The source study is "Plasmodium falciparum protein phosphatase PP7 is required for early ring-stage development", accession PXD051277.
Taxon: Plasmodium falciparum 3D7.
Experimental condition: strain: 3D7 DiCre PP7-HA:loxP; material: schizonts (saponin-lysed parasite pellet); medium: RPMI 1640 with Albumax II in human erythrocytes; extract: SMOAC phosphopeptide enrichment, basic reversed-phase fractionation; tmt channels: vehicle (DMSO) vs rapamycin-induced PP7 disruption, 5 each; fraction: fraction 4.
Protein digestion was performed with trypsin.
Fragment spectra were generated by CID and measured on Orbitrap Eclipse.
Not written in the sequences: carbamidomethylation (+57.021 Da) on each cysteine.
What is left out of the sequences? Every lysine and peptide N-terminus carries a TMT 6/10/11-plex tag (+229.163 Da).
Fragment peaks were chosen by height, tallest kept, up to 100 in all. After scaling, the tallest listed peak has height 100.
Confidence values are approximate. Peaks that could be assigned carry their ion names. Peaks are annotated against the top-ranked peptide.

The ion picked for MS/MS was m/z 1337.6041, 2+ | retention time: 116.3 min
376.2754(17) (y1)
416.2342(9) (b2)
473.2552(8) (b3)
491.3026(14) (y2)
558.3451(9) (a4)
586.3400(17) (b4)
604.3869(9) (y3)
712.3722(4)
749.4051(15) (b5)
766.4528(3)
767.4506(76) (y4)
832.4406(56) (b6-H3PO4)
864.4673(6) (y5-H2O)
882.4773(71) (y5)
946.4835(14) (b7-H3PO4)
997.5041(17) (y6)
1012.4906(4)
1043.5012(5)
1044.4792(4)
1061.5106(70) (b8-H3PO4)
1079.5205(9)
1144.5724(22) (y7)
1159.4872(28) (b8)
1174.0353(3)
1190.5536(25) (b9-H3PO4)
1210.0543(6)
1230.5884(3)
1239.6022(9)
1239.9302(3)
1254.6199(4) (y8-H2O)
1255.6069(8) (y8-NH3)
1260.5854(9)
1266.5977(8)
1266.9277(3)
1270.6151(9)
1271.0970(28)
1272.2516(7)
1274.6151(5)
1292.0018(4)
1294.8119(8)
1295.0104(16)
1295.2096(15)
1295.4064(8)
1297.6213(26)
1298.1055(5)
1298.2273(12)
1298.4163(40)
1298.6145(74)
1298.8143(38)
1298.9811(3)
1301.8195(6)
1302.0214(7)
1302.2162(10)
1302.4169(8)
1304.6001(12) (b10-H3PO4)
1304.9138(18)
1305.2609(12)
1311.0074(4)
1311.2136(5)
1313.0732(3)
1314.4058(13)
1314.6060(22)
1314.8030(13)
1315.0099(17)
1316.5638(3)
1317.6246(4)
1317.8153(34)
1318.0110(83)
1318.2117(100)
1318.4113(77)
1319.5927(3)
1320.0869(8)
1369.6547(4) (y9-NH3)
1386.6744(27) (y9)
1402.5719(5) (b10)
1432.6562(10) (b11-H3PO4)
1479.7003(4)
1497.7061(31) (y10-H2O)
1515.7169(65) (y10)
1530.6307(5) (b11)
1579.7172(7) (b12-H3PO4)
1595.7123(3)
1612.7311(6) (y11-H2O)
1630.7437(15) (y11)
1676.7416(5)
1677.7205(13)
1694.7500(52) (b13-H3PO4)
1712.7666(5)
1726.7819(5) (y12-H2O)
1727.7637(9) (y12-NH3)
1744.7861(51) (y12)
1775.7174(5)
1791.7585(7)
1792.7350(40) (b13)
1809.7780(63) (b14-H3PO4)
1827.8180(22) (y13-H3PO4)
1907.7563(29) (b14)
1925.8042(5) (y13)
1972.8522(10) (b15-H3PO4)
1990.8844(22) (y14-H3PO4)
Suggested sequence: GEGIYT[Phospho]NDENQFDDYIDK 99%
Formula: C108[13C]8H171N24[15N]2O44P
Theoretical neutral mass: 2673.1889 Da
Mass error: +1.8 ppm
Intensity explained: 53%
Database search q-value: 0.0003
Source protein: ABC transporter I family member 1, putative (PF3D7_0319700, O97278)
Taxon: Plasmodium falciparum
Neutral mass: 2673.194 Da
Order not fixed by the main ion series: G1-E2